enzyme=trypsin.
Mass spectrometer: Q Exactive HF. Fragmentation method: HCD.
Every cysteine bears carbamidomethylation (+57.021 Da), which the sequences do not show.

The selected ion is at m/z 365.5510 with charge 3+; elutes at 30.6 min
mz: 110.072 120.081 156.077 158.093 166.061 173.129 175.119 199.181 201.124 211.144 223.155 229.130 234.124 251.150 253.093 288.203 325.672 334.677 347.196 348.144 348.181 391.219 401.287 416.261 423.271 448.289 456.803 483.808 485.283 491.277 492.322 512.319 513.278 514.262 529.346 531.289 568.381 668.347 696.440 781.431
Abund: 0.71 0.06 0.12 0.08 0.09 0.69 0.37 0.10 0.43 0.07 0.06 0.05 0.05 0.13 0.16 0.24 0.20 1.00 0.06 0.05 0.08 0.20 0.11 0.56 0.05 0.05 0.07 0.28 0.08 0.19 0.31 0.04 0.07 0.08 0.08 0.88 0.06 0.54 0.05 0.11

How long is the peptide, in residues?
Peptide length = 10 residues.

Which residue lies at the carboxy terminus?
R, arginine.

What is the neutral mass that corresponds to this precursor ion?
Mass (neutral) 1093.631 Da, computed as (m/z − 1.00728) × 3.

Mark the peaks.
110.072 Imm-H, 158.093 y1-NH3, 173.129 a2, 175.119 y1, 201.124 b2, 223.155 int. IH-CO, 229.130 y2-NH3, 251.150 int. IH, 253.093 int. HD, 325.672 y6-H2O++, 334.677 y6++, 391.219 y7++, 416.261 y4, 491.277 y9++, 513.278 y5-H2O, 514.262 y5-NH3, 531.289 y5, 668.347 y6, 781.431 y7

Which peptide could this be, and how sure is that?
ISLIHDGLAR - very strong

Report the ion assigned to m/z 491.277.
The ion y9++ gives the peak at m/z 491.277; it corresponds to the last 9 residues (SLIHDGLAR), charge 2+.

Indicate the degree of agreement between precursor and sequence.
Since the calculated m/z is 365.5487, the error works out to +6.2 ppm.